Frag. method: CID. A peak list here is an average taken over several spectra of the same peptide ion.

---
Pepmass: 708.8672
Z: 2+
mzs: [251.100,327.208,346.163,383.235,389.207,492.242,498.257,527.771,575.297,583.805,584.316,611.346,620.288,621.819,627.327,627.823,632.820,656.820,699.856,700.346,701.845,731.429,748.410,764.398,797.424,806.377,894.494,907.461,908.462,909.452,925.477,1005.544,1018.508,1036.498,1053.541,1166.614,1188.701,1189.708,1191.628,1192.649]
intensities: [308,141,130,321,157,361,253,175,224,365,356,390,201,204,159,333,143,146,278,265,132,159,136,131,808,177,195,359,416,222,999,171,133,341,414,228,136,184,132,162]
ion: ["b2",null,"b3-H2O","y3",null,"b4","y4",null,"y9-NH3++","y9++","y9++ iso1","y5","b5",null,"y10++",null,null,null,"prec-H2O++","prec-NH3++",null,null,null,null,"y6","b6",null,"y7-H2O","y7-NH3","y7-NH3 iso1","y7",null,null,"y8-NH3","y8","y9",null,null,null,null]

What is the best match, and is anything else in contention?
YSLQQWIDHVK
Match confidence: 99%
Other possibilities: none found

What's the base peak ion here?
The peak at m/z 925.477 is the ion y7, which here means the last 7 residues (QWIDHVK), charge 1+.

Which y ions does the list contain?
y3, y4, y5, y6, y7, y8, y9 and y10.